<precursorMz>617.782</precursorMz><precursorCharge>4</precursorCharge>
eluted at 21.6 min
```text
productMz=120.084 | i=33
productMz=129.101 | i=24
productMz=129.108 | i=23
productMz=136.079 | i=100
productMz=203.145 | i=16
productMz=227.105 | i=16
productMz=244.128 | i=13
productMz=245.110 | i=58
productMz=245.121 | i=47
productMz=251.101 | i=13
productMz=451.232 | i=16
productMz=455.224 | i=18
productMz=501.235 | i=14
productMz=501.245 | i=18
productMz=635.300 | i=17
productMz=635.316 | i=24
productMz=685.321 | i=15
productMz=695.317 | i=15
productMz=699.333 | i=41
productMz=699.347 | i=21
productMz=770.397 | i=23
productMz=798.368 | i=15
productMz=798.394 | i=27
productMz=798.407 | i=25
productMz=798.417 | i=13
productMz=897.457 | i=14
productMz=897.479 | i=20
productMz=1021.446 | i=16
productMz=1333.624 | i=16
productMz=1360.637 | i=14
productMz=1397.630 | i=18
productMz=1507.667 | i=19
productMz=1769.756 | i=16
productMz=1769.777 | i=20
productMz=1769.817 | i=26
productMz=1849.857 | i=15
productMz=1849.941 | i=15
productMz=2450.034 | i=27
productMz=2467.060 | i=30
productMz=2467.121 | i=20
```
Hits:
* YDDKIYYFFREDNPDKNPE (good)
Molecular formula: C113H154N26O37; Calculated monoisotopic mass: 2467.0968 Da; Explained intensity: 26%; Protein match: Semaphorin-7A (SEMA7A, O75326); Organism: Homo sapiens; Measured neutral mass: 2467.099 Da; Order taken from the database: Y1-I5, F9-N13, P14-D15, K16-N17, P18-E19
Marked peaks: [(245.110, "y2"), (244.128, "y4++"), (699.333, "y6"), (1360.637, "y11"), (1507.667, "y12"), (635.300, "b5"), (798.368, "b6"), (1769.777, "b13"), (227.105, "y2-H2O"), (251.101, "a2"), (455.224, "int NPDK")]

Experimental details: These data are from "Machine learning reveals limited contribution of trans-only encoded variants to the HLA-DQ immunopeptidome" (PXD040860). The origin of the sample is Homo sapiens. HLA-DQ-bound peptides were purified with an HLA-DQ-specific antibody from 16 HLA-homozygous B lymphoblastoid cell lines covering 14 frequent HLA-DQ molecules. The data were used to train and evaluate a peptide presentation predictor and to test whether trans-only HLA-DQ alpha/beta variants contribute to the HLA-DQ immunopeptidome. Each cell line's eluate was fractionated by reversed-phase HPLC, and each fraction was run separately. Sample conditions: run type: fraction series; strain: IHW09072; material: HLA-homozygous B lymphoblastoid cells; medium: RPMI with 15% fetal bovine serum and sodium pyruvate; extract: HLA-DQ-bound peptides (SPVL3 antibody affinity eluate); fraction: RP-HPLC fraction 23. Keep in mind that nobody digested this sample with a protease before measuring it. Instrument used: TripleTOF 5600.